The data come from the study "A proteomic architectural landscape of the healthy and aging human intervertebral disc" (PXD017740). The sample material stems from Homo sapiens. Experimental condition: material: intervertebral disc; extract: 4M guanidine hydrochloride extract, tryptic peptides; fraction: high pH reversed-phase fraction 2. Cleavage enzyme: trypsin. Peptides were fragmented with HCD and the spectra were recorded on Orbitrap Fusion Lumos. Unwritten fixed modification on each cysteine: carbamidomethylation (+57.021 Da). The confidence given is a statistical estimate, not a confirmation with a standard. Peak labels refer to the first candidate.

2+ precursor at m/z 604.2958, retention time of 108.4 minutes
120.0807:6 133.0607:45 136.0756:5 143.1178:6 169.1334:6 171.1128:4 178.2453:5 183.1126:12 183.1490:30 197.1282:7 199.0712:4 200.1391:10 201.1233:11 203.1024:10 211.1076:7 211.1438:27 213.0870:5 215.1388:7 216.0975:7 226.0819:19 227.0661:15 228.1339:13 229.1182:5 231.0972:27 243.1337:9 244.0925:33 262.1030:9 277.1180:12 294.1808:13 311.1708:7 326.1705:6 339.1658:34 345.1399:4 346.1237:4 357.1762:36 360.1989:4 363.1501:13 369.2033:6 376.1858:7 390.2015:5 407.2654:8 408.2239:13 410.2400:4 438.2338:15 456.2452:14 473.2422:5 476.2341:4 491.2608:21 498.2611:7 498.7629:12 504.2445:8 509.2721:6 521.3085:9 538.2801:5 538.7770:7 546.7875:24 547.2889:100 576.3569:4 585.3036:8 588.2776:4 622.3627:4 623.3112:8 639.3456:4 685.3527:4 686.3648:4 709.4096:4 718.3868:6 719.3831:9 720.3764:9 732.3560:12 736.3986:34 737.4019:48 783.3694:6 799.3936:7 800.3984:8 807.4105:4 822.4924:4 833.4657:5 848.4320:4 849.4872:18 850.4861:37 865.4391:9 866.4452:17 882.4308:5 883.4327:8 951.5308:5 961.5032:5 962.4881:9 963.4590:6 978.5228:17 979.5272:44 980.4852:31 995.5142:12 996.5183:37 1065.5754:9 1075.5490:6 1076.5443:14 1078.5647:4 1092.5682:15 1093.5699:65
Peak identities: 133.0607: y1+ +N | 262.1030: y2+ +E | 363.1501: y3+ +T | 476.2341: y4+ +I | 229.1182: b2+ +EV | 357.1762: b3+ +Q | 456.2452: b4+ +V | 732.3560: b6+ +FE | 244.0925: y2-H2O+ | 345.1399: y3-H2O+ | 346.1237: y3-NH3+ | 211.1076: b2-H2O+ | 339.1658: b3-H2O+ | 438.2338: b4-H2O+ | 585.3036: b5-H2O+ | 201.1233: a2+ | 120.0807: imm(F)
Call: EVQVFEITEN (99%)
Modifications: none | Chemical formula: C53H82N12O20 | Error: +0.2 ppm | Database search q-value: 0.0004 | From protein: Collagen alpha-3(VI) chain (COL6A3, P12111) | Residues the ladder does not order: E1-V2, F5-E6